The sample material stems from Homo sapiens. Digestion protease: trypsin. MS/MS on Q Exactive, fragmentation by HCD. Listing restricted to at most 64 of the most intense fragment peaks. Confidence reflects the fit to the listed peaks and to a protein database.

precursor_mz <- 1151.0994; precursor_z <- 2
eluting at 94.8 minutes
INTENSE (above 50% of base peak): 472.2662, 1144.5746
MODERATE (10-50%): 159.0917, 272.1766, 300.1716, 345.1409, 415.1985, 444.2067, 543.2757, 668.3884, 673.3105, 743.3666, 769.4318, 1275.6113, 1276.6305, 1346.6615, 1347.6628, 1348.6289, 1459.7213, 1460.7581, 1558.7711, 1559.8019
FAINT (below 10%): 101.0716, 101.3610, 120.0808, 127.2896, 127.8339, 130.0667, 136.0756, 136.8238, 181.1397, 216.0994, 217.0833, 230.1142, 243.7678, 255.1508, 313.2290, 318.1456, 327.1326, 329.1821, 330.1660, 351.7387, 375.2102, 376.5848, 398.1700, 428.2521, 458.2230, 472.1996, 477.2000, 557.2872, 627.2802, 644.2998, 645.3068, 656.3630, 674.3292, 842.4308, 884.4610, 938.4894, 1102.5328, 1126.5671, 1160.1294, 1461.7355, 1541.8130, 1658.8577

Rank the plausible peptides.
#1 WLDTQVVLAMPYDTPVPGYK(+8) [strong, 90%]

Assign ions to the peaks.
101.07 (immonium Q); 136.08 (immonium Y); 159.09 (immonium W); 217.08 (int(DT)); 230.11 (int(TQ)); 272.18 (a2); 300.17 (b2); 318.15 (int(PGY)); 329.18 (int(TQV)); 330.17 (int(LDT)); 345.14 (int(DTQ)); 375.21 (y3); 415.20 (b3); 428.25 (int(TQVV)); 444.21 (int(DTQV)); 458.22 (int(LDTQ)); 472.27 (y4); 477.20 (int(PYDT)); 627.28 (b5-NH3); 644.30 (b5); 668.39 (y6); 743.37 (b6); 769.43 (y7); 842.43 (b7); 884.46 (y8); 938.49 (b8-NH3); 1126.57 (y10-H2O); 1144.57 (y10); 1275.61 (y11); 1346.66 (y12); 1347.66 (y12 iso1); 1459.72 (y13)

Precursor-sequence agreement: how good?
From the calculated m/z, 1151.0894, an error of +8.7 ppm follows.